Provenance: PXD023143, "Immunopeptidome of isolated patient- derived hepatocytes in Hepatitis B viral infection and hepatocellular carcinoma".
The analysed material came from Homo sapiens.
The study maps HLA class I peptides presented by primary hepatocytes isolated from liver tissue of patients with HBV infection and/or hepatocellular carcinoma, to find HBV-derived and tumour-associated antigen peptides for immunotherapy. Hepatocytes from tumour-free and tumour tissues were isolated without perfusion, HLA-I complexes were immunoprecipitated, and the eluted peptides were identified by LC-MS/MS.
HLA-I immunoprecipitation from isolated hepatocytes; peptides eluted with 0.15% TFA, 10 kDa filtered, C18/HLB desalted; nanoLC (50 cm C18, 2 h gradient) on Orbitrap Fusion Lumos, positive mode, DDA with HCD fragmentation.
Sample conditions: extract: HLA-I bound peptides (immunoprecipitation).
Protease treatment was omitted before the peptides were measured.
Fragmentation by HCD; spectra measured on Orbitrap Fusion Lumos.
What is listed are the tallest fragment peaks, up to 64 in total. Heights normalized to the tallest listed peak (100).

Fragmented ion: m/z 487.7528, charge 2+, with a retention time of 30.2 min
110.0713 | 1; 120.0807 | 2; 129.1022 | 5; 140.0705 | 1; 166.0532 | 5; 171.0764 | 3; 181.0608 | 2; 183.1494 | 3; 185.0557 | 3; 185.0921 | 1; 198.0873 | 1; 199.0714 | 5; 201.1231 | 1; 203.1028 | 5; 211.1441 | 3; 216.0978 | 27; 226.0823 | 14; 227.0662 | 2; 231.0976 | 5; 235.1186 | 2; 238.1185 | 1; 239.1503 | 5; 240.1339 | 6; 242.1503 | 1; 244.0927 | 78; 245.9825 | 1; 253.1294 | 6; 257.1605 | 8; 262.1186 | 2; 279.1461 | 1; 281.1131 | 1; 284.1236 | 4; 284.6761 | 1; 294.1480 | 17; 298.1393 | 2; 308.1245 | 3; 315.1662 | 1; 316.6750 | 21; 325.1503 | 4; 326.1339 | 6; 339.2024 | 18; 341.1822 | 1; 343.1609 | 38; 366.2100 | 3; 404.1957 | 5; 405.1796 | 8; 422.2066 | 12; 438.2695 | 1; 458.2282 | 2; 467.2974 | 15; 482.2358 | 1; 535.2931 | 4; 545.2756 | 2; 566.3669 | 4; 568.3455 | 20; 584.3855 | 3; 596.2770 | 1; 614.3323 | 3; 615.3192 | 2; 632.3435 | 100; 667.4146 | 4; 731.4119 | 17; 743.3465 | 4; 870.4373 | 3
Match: NEVPIQKM[Oxidation] [very strong]
Modified residues: oxidation on M8
Cleavages seen: 6 of 7
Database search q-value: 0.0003
Taxon: Homo sapiens
Residues the ladder does not order: N1-E2
Annotation:
y1: 166.0532
internal-PI-28: 183.1494
internal-PI: 211.1441
a2: 216.0978
b2-18: 226.0823
b2-17: 227.0662
internal-IQ: 242.1503
b2: 244.0927
internal-QK: 257.1605
y5-64^2: 284.6761
y2: 294.1480
a3: 315.1662
y5^2: 316.6750
b3-18: 325.1503
b3-17: 326.1339
internal-PIQ: 339.2024
b3: 343.1609
y6^2: 366.2100
y3-18: 404.1957
y3-17: 405.1796
y3: 422.2066
internal-VPIQ: 438.2695
internal-PIQK: 467.2974
y4: 535.2931
y5-64: 568.3455
y5-17: 615.3192
y5: 632.3435
y6-64: 667.4146
y6: 731.4119